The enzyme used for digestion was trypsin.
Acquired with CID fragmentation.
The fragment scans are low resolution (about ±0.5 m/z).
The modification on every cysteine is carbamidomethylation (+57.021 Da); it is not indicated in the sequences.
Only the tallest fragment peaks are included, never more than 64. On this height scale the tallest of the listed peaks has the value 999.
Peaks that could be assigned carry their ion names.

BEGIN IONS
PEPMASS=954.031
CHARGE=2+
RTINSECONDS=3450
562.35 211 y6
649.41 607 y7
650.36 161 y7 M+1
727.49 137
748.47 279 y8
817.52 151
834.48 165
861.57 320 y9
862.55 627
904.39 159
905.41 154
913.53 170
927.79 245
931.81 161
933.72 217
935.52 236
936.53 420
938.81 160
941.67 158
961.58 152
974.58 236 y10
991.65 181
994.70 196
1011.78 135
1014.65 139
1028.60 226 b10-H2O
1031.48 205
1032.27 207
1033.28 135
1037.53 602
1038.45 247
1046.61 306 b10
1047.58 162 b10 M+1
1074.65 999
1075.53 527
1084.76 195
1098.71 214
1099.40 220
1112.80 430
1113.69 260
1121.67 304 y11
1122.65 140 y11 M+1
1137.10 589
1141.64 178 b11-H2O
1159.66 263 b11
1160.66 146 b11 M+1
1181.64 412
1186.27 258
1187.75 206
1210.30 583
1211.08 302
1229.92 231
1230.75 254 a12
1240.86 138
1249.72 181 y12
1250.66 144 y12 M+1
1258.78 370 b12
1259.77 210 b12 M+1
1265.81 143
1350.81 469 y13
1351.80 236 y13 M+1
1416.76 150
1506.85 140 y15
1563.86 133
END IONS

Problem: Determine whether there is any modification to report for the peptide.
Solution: Nope.

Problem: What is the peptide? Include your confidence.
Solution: {"ASELGVTQFLLVSSLGTGK": 0.99}

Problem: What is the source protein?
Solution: NAD(P)-binding domain-containing protein (CHLRE_06g269050v5, A0A2K3DN68), residues 207 to 225.